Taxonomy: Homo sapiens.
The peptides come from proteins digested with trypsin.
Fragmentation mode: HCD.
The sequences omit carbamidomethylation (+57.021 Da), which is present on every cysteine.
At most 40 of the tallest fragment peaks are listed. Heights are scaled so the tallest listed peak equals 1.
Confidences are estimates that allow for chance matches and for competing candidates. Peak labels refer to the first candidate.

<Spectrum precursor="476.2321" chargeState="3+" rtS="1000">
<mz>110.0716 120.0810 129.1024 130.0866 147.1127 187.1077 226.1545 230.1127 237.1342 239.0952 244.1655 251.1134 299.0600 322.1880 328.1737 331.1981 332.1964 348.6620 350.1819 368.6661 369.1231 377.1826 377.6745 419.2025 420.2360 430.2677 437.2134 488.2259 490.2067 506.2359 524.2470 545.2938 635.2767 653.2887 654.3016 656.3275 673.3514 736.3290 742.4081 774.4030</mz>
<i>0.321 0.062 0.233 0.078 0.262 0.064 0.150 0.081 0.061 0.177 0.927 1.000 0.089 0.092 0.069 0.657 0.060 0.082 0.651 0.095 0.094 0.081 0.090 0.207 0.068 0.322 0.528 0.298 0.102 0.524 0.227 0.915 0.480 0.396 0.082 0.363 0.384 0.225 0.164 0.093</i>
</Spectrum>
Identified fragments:
* 110.0716 = imm(H)
* 129.1024 = y1-H2O
* 130.0866 = y1-NH3
* 147.1127 = y1
* 187.1077 = internal-VS
* 226.1545 = y2-H2O
* 230.1127 = internal-TQ
* 237.1342 = internal-HV
* 244.1655 = y2
* 251.1134 = b2
* 322.1880 = a3
* 328.1737 = y6-H2O^2
* 331.1981 = y3
* 350.1819 = b3
* 368.6661 = b7-H2O^2
* 377.6745 = b7^2
* 419.2025 = b4-H2O
* 430.2677 = y4
* 437.2134 = b4
* 490.2067 = b9-H2O^2
* 506.2359 = b5-H2O
* 524.2470 = b5
* 545.2938 = y5
* 635.2767 = b6-H2O
* 653.2887 = b6
* 656.3275 = y6-NH3
* 673.3514 = y6
* 736.3290 = b7-H2O
* 774.4030 = y7
Best match: [Acetyl]-AHVSSETQDVSPK (prob. 0.99)
Mods: acetylation on the N-terminus
Formula: C59H95N17O24
Calculated monoisotopic mass: 1425.6736 Da
Precursor error: +0.6 ppm
Bonds covered: 11 of 12
Source protein: Heat shock transcription factor, Y-linked (HSFY1, Q96LI6)
Order taken from the database: A1-H2